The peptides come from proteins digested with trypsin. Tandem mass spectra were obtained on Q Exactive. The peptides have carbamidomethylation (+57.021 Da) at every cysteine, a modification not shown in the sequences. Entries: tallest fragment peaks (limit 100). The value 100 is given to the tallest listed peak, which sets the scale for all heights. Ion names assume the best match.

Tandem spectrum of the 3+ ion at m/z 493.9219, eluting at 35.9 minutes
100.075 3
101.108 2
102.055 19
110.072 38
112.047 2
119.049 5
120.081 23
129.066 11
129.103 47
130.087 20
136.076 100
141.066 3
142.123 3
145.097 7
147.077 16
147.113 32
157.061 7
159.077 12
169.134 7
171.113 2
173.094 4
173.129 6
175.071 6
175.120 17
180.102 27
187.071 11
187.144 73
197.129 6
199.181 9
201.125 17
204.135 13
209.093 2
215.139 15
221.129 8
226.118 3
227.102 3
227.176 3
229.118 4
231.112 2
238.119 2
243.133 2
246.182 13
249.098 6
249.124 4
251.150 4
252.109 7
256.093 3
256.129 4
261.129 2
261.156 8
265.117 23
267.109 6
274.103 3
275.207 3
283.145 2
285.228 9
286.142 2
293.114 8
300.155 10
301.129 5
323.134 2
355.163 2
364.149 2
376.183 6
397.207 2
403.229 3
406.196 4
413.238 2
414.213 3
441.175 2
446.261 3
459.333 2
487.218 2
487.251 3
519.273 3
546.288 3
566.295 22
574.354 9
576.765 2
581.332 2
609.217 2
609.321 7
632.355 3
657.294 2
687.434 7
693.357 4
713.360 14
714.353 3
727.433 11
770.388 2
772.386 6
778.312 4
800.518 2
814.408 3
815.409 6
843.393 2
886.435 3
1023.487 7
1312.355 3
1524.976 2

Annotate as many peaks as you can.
{"147.113": "y1 +K", "246.182": "y2 +V", "446.261": "y4 +AE", "609.321": "y5 +Y", "772.386": "y6 +Y", "886.435": "y7 +N", "1023.487": "y8 +H", "576.765": "y9++ +E", "215.139": "b2 +TL", "129.103": "y1-H2O", "130.087": "y1-NH3", "197.129": "b2-H2O", "187.144": "a2", "300.155": "internal AEV", "364.149": "internal YAE", "441.175": "internal NYY", "101.108": "immonium K", "102.055": "immonium E", "110.072": "immonium H", "136.076": "immonium Y"}

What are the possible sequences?
TLIEHNYYAEVK
Chance of being right: 0.99
Other contenders: none
Probably mixed in: ATTFYLDR, charge 2, m/z 493.75; its peaks: b2 173.094, y1 175.120, y3 403.229, y4 566.295, y5 713.360, y6 814.408